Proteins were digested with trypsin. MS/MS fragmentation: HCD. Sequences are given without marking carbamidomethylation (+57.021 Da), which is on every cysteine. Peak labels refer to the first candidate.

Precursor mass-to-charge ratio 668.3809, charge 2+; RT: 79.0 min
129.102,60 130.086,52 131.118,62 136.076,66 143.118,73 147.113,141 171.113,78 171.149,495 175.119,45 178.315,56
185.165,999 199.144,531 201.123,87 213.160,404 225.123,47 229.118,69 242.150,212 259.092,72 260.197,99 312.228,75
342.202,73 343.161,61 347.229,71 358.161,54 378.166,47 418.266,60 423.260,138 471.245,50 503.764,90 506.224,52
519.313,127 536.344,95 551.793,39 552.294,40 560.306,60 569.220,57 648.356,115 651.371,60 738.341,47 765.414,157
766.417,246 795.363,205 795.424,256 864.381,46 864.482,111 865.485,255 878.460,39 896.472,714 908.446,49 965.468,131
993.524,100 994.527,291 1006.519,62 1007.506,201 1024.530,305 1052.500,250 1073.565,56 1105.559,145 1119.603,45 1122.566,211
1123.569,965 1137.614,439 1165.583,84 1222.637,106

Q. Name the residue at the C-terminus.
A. Lysine [K].

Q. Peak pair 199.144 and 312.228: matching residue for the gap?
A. A gap of 113.084 fits leucine or isoleucine (L/I), residue mass 113.084.

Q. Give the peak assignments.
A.
129.102: y1-H2O
130.086: y1-NH3
147.113: y1
171.149: a2
199.144: b2
260.197: y2
312.228: b3
347.229: y3
378.166: internal TFE
418.266: y4
423.260: b4-NH3
503.764: y9-H2O²⁺
506.224: internal QTFE
519.313: y5
560.306: y10-H2O²⁺
648.356: y6
795.424: y7
878.460: y8-H2O
896.472: y8
1006.519: y9-H2O
1007.506: y9-NH3
1024.530: y9
1119.603: y10-H2O
1137.614: y10

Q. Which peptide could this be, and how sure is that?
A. VVLQTFETASLK (prob. 99%)
Looks chimeric with: LVEEVNDLYIK (2+, m/z 667.86): b2 213.160, b3 342.202, b4 471.245, y4 536.344, y5 651.371, y6 765.414, y7 864.482, y8 993.524, y9 1122.566